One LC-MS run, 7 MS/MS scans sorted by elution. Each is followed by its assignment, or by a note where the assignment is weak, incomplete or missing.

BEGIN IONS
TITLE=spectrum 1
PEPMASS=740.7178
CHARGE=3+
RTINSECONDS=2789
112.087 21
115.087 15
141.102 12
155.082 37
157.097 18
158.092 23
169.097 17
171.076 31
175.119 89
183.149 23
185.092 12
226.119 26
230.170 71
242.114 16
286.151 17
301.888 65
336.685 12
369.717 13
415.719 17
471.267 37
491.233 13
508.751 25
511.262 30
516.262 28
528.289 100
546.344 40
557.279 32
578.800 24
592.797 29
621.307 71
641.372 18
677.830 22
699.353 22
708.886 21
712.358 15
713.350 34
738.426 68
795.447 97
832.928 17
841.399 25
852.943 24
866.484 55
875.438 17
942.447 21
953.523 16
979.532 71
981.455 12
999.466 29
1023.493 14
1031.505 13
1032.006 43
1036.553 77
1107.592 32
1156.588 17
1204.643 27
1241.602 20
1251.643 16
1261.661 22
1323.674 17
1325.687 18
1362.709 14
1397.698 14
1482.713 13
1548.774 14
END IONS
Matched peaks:
- y1 +R, 175.119
- y5, 471.267
- y6 +G, 528.289
- y7 +I, 641.372
- y8 +P, 738.426
- y8++, 369.717
- y9 +G, 795.447
- y10 +A, 866.484
- y11 +P[+15.9949], 979.532
- y12 +G, 1036.553
- y13 +A, 1107.592
- y14 +P, 1204.643
- y15 +G, 1261.661
- y16 +T, 1362.709
- y18 +GE, 1548.774
- y19++ +R, 852.943
- b3 +[+229.1629]-NGD, 516.262
- b4++ +R, 336.685
- b8++, 508.751
- b9++ +P, 557.279
- b10++ +A, 592.797
- b11 +G, 1241.602
- b11++, 621.307
- b12++ +P[+15.9949], 677.830
- b13++ +A, 713.350
- b14 +G, 1482.713
- b17++ +PIG, 875.438
- y1-NH3, 158.092
- y3-NH3, 286.151
- y6-NH3, 511.262
- b5-NH3, 712.358
- b6-NH3, 841.399
- b7-NH3, 942.447
- b8-NH3, 999.466
- int PA-CO, 141.102
- int GP, 155.082
- int P[+15.9949]A-CO, 157.097
- int PA, 169.097
- int GP[+15.9949], 171.076
- int P[+15.9949]A, 185.092
- int GPA, 226.119
- int AGP[+15.9949], 242.114
- imm(R-NH3), 112.087
- cleaved tag, 230.170
Match: [+229.1629]-NGDRGETGPAGP[+15.9949]AGPIGPAGAR
Assignment confidence: probable, 90%
Mods: a TMT 6/10/11-plex tag on the N-terminus and oxidation on P12; Bonds covered: 15 of 21; Source protein: Collagen alpha-1(I) chain (Col1a1, P11087); Species: Mus musculus; Order not shown by the fragments: N1-D3, G5-E6, P18-A21

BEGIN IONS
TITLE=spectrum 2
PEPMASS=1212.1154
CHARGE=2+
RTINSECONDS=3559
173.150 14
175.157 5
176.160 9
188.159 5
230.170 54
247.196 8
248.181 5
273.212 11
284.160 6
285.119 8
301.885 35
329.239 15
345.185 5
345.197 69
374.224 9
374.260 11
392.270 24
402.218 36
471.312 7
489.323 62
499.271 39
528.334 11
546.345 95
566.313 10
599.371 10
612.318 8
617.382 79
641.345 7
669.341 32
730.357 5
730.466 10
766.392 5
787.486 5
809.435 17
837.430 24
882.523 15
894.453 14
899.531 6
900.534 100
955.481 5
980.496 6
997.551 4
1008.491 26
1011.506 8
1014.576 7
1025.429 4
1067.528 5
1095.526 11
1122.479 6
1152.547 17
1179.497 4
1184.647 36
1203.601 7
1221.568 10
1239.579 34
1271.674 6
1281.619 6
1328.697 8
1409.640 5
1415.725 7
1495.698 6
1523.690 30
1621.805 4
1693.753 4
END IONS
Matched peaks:
- y2 +P[+15.9949]K[+229.1629], 489.323
- y3 +G, 546.345
- y4 +A, 617.382
- y5 +I, 730.466
- y6 +G, 787.486
- y7 +P[+15.9949], 900.534
- y8 +N, 1014.576
- y10 +P[+15.9949]G, 1184.647
- y11 +S, 1271.674
- y12 +G, 1328.697
- y13 +S, 1415.725
- y20++, 1011.506
- b1 +[+229.1629]-D, 345.197
- b2 +G, 402.218
- b3 +P, 499.271
- b4 +P[+15.9949], 612.318
- b5 +G, 669.341
- b6 +P, 766.392
- b7 +A, 837.430
- b8 +G, 894.453
- b9 +N, 1008.491
- b10 +S, 1095.526
- b11 +G, 1152.547
- b12 +S, 1239.579
- b14 +P[+15.9949]G, 1409.640
- b15 +N, 1523.690
- b17 +P[+15.9949]G, 1693.753
- y2-H2O, 471.312
- y3-H2O, 528.334
- y4-H2O, 599.371
- y8-NH3, 997.551
- b12-H2O, 1221.568
- a2, 374.224
- a5, 641.345
- a7, 809.435
- a9, 980.496
- a10, 1067.528
- a15, 1495.698
- prec-NH3++, 1203.601
- int P[+15.9949]GI, 284.160
- int P[+15.9949]GN, 285.119
- cleaved tag, 230.170
Match: [+229.1629]-DGPP[+15.9949]GPAGNSGSP[+15.9949]GNP[+15.9949]GIAGP[+15.9949]K[+229.1629]
Assignment confidence: favoured, 75%

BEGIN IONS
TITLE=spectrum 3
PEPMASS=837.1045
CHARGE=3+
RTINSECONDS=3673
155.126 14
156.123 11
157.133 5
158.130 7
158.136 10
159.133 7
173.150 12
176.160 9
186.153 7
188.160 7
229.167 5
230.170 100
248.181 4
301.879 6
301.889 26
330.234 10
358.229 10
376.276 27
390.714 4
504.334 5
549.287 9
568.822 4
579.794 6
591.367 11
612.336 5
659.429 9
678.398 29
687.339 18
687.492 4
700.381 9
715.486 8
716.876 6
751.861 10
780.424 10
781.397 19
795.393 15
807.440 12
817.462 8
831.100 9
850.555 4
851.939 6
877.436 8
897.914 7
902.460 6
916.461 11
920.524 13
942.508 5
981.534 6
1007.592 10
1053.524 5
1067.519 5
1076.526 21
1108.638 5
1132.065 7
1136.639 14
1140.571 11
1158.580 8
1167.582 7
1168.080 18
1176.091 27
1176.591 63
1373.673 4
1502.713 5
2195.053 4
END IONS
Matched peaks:
- y1 +K[+229.1629], 376.276
- y2 +Q, 504.334
- y3 +S, 591.367
- y4 +S, 678.398
- y5 +E, 807.440
- y6 +L, 920.524
- y8 +SE[+21.9819], 1158.580
- y8++, 579.794
- y10 +SQ, 1373.673
- y10++, 687.339
- y11 +E, 1502.713
- y11++, 751.861
- y13++ +YE, 897.914
- b1 +[+229.1629]-Q, 358.229
- b2 +K[+229.1629], 715.486
- b4 +YE, 1007.592
- b5 +E, 1136.639
- b5++, 568.822
- b6++ +S, 612.336
- b9++ +QSE[+21.9819], 795.393
- b10++ +L, 851.939
- b11++ +E, 916.461
- b14++ +SSQ, 1067.519
- y8-H2O, 1140.571
- a1, 330.234
- a2, 687.492
- a3, 850.555
- a5, 1108.638
- prec-H2O+++, 831.100
- cleaved tag, 230.170
Match: [+229.1629]-QK[+229.1629]YEESQSELESSQK[+229.1629] + a sodium ion in place of a proton (+21.982 Da) (site open)
Assignment confidence: probable, 90%

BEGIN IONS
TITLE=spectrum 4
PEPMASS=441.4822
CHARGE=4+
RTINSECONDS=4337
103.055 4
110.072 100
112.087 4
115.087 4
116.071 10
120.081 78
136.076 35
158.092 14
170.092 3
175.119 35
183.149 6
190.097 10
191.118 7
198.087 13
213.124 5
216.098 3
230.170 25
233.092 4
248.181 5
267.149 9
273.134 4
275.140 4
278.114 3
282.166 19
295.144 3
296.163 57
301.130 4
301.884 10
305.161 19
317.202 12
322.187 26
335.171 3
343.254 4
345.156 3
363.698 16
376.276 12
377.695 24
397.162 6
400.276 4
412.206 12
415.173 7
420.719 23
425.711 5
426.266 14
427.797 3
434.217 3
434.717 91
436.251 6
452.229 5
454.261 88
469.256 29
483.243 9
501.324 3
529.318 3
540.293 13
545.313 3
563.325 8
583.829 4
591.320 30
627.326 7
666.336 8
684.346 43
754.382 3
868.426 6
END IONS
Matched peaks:
- y1 +R, 175.119
- y2 +F, 322.187
- y3 +F, 469.256
- y4 +A, 540.293
- y5 +S, 627.326
- y6 +G, 684.346
- b1 +[+229.1629]-S, 317.202
- b2 +H, 454.261
- b3 +H, 591.320
- b3++, 296.163
- b4 +Y, 754.382
- b4++, 377.695
- b5 +N, 868.426
- b5++, 434.717
- b6++ +P, 483.243
- y1-NH3, 158.092
- y2-NH3, 305.161
- y3-NH3, 452.229
- y6-H2O, 666.336
- b2-H2O, 436.251
- b5-H2O++, 425.711
- a2, 426.266
- a3, 563.325
- int GSA-H2O, 198.087
- int GSA, 216.098
- int FF-CO, 267.149
- int HY-CO, 273.134
- int YN, 278.114
- int FF, 295.144
- int HY, 301.130
- int HYN, 415.173
- imm(H), 110.072
- imm(R-NH3), 112.087
- imm(F), 120.081
- imm(Y), 136.076
- cleaved tag, 230.170
Match: [+229.1629]-SHHYNPLGSAFFR via the M+1 peak
Assignment confidence: secure, 99%
Mods: a TMT 6/10/11-plex tag on the N-terminus; Bonds covered: 12 of 12; Source protein: Nebulette (Nebl, Q0II04); Species: Mus musculus; Order not shown by the fragments: none

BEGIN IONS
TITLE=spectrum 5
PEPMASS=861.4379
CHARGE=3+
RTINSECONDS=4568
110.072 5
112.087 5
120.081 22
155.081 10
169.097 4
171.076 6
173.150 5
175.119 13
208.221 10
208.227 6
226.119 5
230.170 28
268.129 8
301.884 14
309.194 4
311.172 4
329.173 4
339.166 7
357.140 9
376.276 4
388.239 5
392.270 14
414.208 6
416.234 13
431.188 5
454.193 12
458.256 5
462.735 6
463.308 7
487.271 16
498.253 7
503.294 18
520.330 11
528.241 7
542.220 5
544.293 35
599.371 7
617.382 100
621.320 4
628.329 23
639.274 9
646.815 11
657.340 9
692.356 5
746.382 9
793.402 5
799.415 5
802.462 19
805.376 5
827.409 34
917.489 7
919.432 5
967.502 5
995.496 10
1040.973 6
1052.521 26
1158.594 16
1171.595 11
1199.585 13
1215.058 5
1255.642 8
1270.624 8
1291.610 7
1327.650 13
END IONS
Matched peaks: -
Match: none found

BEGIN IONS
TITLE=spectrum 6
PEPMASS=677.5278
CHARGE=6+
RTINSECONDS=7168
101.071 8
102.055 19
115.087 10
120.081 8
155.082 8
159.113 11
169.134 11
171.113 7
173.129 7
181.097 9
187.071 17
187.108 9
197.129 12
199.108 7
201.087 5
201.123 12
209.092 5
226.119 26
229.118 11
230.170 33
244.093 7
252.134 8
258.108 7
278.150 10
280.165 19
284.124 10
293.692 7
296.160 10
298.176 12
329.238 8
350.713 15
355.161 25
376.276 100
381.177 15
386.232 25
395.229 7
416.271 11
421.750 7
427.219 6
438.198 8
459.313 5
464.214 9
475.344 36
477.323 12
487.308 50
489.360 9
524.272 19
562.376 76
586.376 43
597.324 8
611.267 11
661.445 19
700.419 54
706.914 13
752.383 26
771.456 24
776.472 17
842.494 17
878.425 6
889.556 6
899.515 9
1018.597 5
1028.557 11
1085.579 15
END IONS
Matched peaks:
- y1 +K[+229.1629], 376.276
- y2 +V, 475.344
- y3 +S, 562.376
- y4 +V, 661.445
- y5 +D, 776.472
- y6 +L, 889.556
- y7 +E, 1018.597
- y11++, 706.914
- b1 +[+229.1629]-V, 329.238
- b2 +S, 416.271
- b3 +A, 487.308
- b4 +V, 586.376
- b5 +N, 700.419
- b6 +A, 771.456
- b7 +A, 842.494
- b8 +G, 899.515
- b9 +E, 1028.557
- b10 +G, 1085.579
- a3, 459.313
- int GP, 155.082
- int VS-CO, 159.113
- int PV-CO, 169.134
- int AV, 171.113
- int VT-CO, 173.129
- int PT-H2O, 181.097
- int GE, 187.071
- int VS, 187.108
- int PV, 197.129
- int PT, 199.108
- int AE, 201.087
- int VT, 201.123
- int PQ, 226.119
- int VE, 229.118
- int GEG, 244.093
- int GPP, 252.134
- int QE, 258.108
- int PPT-H2O, 278.150
- int PVT-H2O, 280.165
- int EGP, 284.124
- int PPT, 296.160
- int PVT, 298.176
- int EPQ, 355.161
- int EGPP, 381.177
- int PPTV, 395.229
- int TEPV, 427.219
- int PPTVE, 524.272
- int PVTVAE, 597.324
- int PPGETE, 611.267
- imm(Q), 101.071
- imm(E), 102.055
- cleaved tag, 230.170
Match: [+229.1629]-VSAVNAAGEGPPGETEPVTVAEPQEPPTVELDVSVK[+229.1629] via the M+2 peak
Assignment confidence: secure, 98%
Mods: a TMT 6/10/11-plex tag on the N-terminus and a TMT 6/10/11-plex tag on K36; Bonds covered: 18 of 35; Source protein: Titin (Ttn, A2ASS6); Species: Mus musculus; Order not shown by the fragments: P11-E25, P26-V29

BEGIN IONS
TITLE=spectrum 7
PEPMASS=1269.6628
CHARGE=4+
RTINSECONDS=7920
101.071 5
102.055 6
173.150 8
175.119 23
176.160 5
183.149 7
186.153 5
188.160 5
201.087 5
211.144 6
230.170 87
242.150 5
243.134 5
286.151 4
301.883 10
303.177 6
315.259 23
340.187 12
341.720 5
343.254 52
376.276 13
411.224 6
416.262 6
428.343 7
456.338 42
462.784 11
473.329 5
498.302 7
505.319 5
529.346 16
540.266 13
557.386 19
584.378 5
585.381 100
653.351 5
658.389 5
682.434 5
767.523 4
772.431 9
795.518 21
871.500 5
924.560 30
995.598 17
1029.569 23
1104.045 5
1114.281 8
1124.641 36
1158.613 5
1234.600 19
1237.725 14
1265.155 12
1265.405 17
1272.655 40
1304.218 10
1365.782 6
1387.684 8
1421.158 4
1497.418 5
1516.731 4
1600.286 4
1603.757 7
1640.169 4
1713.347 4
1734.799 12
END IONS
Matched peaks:
- y1 +R, 175.119
- y2 +Q, 303.177
- y3 +L, 416.262
- y4 +L, 529.346
- y5 +E, 658.389
- y6 +N, 772.431
- y7 +V, 871.500
- y9 +GT, 1029.569
- y10 +E, 1158.613
- y11 +N, 1272.655
- y12 +D, 1387.684
- y13 +E, 1516.731
- y14 +S, 1603.757
- y15 +M, 1734.799
- y17++ +K[+229.1629]D, 1104.045
- y19++ +FN, 1234.600
- y22++ +EED, 1421.158
- y25++ +NLK[+229.1629], 1713.347
- y35+++, 1497.418
- b1 +[+229.1629]-L, 343.254
- b2 +L, 456.338
- b3 +E, 585.381
- b4 +P, 682.434
- b5 +L, 795.518
- b6 +E, 924.560
- b7 +A, 995.598
- b8 +E, 1124.641
- b9 +I, 1237.725
- b10 +Q, 1365.782
- b19++, 1304.218
- b23+++, 1114.281
- y2-NH3, 286.151
- a1, 315.259
- a2, 428.343
- a3, 557.386
- a5, 767.523
- prec-NH3++++, 1265.155
- int PL-CO, 183.149
- int EA, 201.087
- int PL, 211.144
- int IQ, 242.150
- int LE, 243.134
- int LEP, 340.187
- int PLEA, 411.224
- int PLEAE, 540.266
- int PLEAEI, 653.351
- imm(Q), 101.071
- imm(E), 102.055
- cleaved tag, 230.170
- prec-NH3++++ isotope, 1265.405
Match: [+229.1629]-LLEPLEAEIQQGVNLK[+229.1629]EEDFNK[+229.1629]DMSEDNEGTVNELLQR via the M+1 peak
Assignment confidence: secure, 98%
Mods: a TMT 6/10/11-plex tag on the N-terminus, a TMT 6/10/11-plex tag on K16 and a TMT 6/10/11-plex tag on K22; Bonds covered: 28 of 37; Source protein: Dystrophin (Dmd, P11531); Species: Mus musculus; Order not shown by the fragments: Q11-V13, N14-K16, E17-D19, F20-N21, K22-D23, G30-T31

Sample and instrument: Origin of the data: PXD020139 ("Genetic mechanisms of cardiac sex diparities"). organism=Mus musculus. Recorded for this sample: material: heart; mixed conditions: sexes and strains or genotypes in one TMT set; fraction: 3. The peptides come from proteins digested with trypsin. How were the spectra acquired? On Q Exactive HF, using HCD.